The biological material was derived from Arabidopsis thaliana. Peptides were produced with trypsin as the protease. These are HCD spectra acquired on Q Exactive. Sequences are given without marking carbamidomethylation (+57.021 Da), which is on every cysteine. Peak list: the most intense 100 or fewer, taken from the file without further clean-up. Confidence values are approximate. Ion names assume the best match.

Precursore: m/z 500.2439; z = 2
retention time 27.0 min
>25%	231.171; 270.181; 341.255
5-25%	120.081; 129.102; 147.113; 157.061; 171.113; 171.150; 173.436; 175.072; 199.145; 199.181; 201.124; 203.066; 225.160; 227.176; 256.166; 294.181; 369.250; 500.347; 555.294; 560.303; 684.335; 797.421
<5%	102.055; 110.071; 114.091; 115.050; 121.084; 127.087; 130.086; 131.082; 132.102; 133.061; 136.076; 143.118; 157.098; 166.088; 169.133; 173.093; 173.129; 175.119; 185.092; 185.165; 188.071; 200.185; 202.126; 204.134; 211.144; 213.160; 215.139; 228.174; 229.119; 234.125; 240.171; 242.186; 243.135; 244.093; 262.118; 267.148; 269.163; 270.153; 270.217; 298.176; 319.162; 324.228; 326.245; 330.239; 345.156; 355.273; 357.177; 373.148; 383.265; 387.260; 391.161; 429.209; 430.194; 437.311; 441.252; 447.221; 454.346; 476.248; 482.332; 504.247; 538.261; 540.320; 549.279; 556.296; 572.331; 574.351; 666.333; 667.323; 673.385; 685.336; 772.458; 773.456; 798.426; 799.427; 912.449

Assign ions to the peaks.
y1 at 147.113, y2 at 294.181, y3 at 441.252, y4 at 555.294, y5 at 684.335, y6 at 797.421, y7 at 912.449, b2 at 203.066, y1-H2O at 129.102, y1-NH3 at 130.086, a2 at 175.072, Imm-E at 102.055, Imm-F at 120.081, Imm-F isotope at 121.084, y4 isotope at 556.296, y5 isotope at 685.336, y6 isotope at 798.426, y6 2nd isotope at 799.427

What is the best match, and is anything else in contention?
SDIENFFK (firm)

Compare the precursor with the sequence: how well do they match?
theoretical_mz=500.2427; error=+2.3 ppm.

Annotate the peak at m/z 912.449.
m/z 912.449 represents y7, namely the last 7 residues (DIENFFK), charge 1+.

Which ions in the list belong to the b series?
b2.